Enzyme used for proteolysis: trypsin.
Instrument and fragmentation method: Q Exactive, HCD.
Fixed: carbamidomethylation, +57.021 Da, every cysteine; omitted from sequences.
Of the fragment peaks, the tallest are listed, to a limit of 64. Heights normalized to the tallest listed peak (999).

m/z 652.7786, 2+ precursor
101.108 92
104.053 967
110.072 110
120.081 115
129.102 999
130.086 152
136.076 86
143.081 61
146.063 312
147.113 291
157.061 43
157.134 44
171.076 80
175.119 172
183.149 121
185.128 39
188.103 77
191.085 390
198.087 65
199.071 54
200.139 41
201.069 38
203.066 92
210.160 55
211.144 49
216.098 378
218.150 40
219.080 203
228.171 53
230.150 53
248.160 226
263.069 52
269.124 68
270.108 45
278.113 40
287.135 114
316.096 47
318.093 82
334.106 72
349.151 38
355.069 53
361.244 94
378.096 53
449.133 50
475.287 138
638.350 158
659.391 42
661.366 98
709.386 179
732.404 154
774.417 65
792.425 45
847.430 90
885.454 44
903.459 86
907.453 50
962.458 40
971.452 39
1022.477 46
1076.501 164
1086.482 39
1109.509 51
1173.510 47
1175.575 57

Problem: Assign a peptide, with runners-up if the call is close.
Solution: MSDDM[Oxidation]AYNLTK 99%

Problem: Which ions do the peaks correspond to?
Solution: 129.10 = y1-H2O; 104.05 = immonium M; 191.09 = a2; 147.11 = y1; 248.16 = y2; 219.08 = b2; 709.39 = y6; 638.35 = y5; 130.09 = y1-NH3; 475.29 = y4; 361.24 = y3; 101.11 = immonium K; 203.07 = SD internal; 136.08 = immonium Y; 318.09 = SDD internal; 334.11 = b3; 230.15 = y2-H2O; 378.10 = DDM[Oxidation] internal; 263.07 = DM[Oxidation] internal; 1109.51 = y10-CH4SO; 907.45 = y8-CH4SO; 449.13 = b4; 1173.51 = y10; 316.10 = b3-H2O; 1022.48 = y9-CH4SO; 792.43 = y7-CH4SO; 278.11 = YN internal; 971.45 = y8; 1086.48 = y9; 201.07 = b2-H2O; 349.15 = AYN internal